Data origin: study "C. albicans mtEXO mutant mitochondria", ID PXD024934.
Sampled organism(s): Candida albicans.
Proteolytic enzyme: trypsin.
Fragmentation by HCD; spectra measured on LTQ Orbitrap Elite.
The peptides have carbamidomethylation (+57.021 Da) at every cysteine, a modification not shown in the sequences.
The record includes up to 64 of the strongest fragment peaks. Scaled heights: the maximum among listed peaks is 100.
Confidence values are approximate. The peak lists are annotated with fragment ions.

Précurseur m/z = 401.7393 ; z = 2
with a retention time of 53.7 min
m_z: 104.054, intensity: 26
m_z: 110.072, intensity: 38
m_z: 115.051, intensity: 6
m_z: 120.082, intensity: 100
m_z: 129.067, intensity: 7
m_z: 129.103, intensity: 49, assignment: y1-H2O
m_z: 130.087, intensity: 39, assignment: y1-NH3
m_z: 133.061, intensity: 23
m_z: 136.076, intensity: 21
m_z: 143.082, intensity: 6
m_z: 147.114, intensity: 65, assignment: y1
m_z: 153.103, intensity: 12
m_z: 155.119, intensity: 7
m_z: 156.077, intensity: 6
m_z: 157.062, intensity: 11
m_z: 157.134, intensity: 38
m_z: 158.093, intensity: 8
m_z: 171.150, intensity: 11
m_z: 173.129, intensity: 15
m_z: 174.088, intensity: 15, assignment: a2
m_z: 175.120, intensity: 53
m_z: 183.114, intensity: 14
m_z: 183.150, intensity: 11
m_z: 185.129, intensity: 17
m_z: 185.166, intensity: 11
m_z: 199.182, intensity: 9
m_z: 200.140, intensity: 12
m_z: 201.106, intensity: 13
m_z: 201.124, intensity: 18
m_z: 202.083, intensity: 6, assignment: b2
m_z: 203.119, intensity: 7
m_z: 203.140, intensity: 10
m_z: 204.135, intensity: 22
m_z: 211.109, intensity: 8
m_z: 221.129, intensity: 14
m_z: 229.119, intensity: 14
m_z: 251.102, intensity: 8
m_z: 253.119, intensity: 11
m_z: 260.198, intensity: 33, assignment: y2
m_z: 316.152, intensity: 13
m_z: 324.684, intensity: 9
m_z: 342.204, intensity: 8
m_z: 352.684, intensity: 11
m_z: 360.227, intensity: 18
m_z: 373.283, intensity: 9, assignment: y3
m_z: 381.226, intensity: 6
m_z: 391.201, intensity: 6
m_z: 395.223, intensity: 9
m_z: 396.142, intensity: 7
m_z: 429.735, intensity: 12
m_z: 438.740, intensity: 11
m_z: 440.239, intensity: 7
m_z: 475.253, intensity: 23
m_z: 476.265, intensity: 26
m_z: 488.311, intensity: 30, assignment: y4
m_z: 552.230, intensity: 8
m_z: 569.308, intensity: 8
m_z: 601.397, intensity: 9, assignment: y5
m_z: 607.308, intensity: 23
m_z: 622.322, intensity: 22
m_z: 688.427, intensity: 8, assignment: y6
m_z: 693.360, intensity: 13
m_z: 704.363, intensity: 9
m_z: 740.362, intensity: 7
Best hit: NSIDLLK
How sure: 65%
Alternative assignments: NSLDIIK (confidence 35%)
Precursor neutral mass: 801.464 Da